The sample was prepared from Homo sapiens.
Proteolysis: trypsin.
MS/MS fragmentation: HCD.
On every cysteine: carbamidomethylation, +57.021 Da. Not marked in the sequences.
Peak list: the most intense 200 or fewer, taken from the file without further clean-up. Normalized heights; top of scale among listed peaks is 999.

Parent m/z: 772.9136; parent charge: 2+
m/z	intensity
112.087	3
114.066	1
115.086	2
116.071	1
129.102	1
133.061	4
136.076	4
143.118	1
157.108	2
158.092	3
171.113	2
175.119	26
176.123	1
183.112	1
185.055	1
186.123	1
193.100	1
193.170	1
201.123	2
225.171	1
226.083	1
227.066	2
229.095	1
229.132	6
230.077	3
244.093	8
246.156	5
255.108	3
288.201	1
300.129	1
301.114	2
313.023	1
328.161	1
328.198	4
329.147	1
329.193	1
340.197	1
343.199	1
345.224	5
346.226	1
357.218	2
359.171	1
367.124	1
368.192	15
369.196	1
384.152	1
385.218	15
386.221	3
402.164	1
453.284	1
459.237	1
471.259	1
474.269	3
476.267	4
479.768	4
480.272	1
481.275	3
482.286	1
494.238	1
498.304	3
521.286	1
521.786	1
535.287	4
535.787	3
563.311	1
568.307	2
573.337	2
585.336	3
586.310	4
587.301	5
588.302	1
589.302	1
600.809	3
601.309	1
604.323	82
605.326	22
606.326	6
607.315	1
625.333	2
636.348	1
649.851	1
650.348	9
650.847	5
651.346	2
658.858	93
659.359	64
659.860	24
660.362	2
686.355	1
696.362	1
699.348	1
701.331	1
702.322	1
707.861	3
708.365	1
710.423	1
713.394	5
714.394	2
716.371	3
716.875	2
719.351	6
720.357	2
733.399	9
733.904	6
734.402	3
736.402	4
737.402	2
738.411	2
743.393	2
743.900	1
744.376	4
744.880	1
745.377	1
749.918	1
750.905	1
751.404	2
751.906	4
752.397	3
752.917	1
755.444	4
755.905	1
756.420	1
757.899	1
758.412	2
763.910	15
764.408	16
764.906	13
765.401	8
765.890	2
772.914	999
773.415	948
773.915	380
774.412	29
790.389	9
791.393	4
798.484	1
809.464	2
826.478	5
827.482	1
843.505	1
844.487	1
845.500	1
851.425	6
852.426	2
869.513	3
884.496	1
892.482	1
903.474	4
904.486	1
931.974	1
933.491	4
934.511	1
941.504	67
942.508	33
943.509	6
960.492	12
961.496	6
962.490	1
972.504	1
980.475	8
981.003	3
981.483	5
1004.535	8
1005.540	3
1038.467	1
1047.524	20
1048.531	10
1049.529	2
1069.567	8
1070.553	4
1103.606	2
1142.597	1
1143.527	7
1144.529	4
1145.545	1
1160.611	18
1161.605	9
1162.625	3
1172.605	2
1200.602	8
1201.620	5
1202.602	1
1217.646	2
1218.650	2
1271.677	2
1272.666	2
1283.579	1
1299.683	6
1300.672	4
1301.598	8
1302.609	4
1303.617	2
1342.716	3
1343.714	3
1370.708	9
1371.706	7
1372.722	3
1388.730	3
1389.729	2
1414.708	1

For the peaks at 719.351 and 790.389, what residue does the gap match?
Subtraction gives 71.038, which matches the residue mass of alanine (A) (71.037).

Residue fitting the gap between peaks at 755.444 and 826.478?
The separation is 71.034, consistent with alanine (A) at residue mass 71.037.

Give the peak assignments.
y_1 +R (175.119) | y_2 +A (246.156) | y_3 +V (345.224) | y_4 +M (476.267) | y_5 +Q (604.323) | y_6 +D (719.351) | y_7 +A (790.389) | y_8 +L (903.474) | y_9 +G (960.492) | y_10 +S (1047.524) | y_11 +L (1160.611) | y_12^2+ +R (658.858) | y_13^2+ +D (716.371) | b_3 +LDR (385.218) | b_4 +L (498.304) | b_5 +S (585.336) | b_7 +GL (755.444) | b_8 +A (826.478) | b_9 +D (941.504) | b_9^2+ (471.259) | b_10 +Q (1069.567) | b_10^2+ (535.287) | b_11 +M (1200.602) | b_11^2+ (600.809) | b_12 +V (1299.683) | b_13 +A (1370.708) | y_1-H2O (157.108) | y_1-NH3 (158.092) | y_2-NH3 (229.132) | y_3-NH3 (328.198) | y_4-NH3 (459.237) | y_5-NH3 (587.301) | y_6-NH3 (702.322) | y_11-H2O (1142.597) | y_12-H2O^2+ (649.851) | y_13-NH3 (1414.708) | y_13-NH3^2+ (707.861) | b_3-NH3 (368.192) | b_4-NH3 (481.275) | b_5-NH3 (568.307) | b_6-NH3 (625.333) | a_2 (201.123) | a_8 (798.484) | a_11 (1172.605) | a_12 (1271.677) | a_13 (1342.716) | p-H2O^2+ (763.910) | p-NH3^2+ (764.408) | p^2+ (772.914) | int(GL-CO) (143.118) | int(GL) (171.113) | int(DQ) (244.093) | imm(R-NH3) (112.087) | y_1 isotope (176.123) | y_3 isotope (346.226) | b_3-NH3 isotope (369.196) | b_3 isotope (386.221) | b_10^2+ isotope (535.787) | y_5-NH3 isotope (588.302) | y_5-NH3 2nd isotope (589.302) | b_11^2+ isotope (601.309) | y_5 isotope (605.326) | y_5 2nd isotope (606.326) | y_12^2+ isotope (659.359) | y_12^2+ 2nd isotope (659.860) | y_12^2+ 3rd isotope (660.362) | y_13-NH3^2+ isotope (708.365) | y_13^2+ isotope (716.875) | y_6 isotope (720.357) | p-NH3^2+ isotope (764.906) | p^2+ isotope (773.415) | p^2+ 2nd isotope (773.915) | p^2+ 3rd isotope (774.412) | y_7 isotope (791.393) | b_8 isotope (827.482) | b_9 isotope (942.508) | b_9 2nd isotope (943.509) | y_9 isotope (961.496) | y_10 isotope (1048.531) | y_10 2nd isotope (1049.529) | y_11 isotope (1161.605) | a_13 isotope (1343.714) | b_13 isotope (1371.706)

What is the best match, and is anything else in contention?
LDRLSGLADQMVAR [very high]

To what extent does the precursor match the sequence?
Calculated m/z 772.9143 implies an error of -0.9 ppm.

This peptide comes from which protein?
CD2 antigen cytoplasmic tail-binding protein 2 (CD2BP2, O95400), residues 199 to 212.

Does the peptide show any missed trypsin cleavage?
1 (after R3).

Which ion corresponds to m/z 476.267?
At m/z 476.267: y_4, corresponding to the last 4 residues (MVAR), charge 1+.